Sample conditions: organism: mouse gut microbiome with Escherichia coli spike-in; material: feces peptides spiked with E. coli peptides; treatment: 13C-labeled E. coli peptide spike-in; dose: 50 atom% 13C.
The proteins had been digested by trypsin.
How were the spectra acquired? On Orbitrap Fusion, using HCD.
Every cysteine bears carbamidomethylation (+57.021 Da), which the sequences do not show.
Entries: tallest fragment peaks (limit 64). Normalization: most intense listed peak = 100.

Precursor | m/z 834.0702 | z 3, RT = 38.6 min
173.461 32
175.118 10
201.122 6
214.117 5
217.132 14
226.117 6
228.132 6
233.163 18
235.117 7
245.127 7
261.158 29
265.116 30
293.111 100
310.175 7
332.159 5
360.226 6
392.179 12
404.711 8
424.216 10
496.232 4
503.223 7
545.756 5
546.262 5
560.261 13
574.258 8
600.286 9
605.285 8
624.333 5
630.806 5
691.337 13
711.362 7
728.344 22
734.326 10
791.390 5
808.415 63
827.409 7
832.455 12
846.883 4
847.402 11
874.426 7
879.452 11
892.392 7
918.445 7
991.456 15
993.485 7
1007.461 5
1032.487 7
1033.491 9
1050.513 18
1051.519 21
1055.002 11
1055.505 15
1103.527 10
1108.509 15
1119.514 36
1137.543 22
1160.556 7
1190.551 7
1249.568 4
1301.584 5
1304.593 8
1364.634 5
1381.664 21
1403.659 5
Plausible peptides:
- YEVPHEHVQPFSGNAPSSLNYK 99%
Modifications: none; Molecular formula: C113H162N30O35; Calculated monoisotopic mass: 2499.1819 Da; Matched intensity: 70%; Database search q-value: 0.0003; Measured neutral mass: 2499.189 Da
Peak assignments: 201.122 = int(SL), 217.132 = int(PF-CO), 226.117 = int(QP), 228.132 = int(VQ), 235.117 = int(PH), 245.127 = int(PF), 265.116 = a2, 293.111 = b2, 310.175 = y2, 332.159 = int(PFS), 392.179 = b3, 404.711 = y7 2+, 424.216 = y3, 496.232 = b8 2+, 503.223 = int(PFSGN), 560.261 = b9 2+, 574.258 = int(PFSGNA), 600.286 = int(PHEHV), 624.333 = y5, 691.337 = y13 2+, 711.362 = y6, 728.344 = int(PHEHVQ), 791.390 = y7-NH3, 808.415 = y7, 846.883 = b15 2+, 879.452 = y8, 892.392 = b7, 991.456 = b8, 993.485 = y9, 1033.491 = y10-NH3, 1050.513 = y10, 1051.519 = y10 isotope, 1055.002 = y19 2+, 1055.505 = y19 2+ isotope, 1119.514 = b9, 1137.543 = y11, 1364.634 = y13-NH3, 1381.664 = y13